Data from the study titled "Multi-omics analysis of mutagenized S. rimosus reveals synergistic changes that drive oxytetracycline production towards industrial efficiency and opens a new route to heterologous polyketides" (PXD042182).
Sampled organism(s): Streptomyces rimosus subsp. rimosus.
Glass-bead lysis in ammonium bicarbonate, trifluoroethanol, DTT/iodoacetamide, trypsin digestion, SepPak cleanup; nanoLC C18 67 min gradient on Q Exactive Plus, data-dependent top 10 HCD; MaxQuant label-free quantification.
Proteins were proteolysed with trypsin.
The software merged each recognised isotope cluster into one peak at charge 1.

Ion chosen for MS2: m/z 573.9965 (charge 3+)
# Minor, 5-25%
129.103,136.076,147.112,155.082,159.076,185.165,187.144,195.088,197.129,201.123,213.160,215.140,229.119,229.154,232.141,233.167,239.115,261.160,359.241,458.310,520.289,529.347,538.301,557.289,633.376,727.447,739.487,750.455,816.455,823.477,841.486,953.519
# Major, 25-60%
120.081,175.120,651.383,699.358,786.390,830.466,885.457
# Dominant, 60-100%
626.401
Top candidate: HTLSVLVENTPGILAR (prob. 0.99)
Calculated monoisotopic mass: 1718.9679 Da; Cleavages seen: 10 of 15; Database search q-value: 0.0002; Protein match: Acetolactate synthase small subunit (ilvH, A0ABY3YXL2); Location: 4-19; Species: Streptomyces rimosus; Order not fixed by the main ion series: H1-T2, L3-V5, G12-I13, L14-A15
Explained peaks: 175.12 is y1, 359.24 is y3, 529.35 is y5, 626.40 is y6, 727.45 is y7, 841.49 is y8, 239.12 is b2, 538.30 is b5, 651.38 is b6, 750.46 is b7, 823.48 is y8-H2O, 520.29 is b5-H2O, 633.38 is b6-H2O, 155.08 is internal PG, 185.17 is internal VL-CO, 187.14 is internal TL-CO, 197.13 is internal TL-H2O, 201.12 is internal LS, 213.16 is internal VL, 215.14 is internal TL, 229.12 is internal VE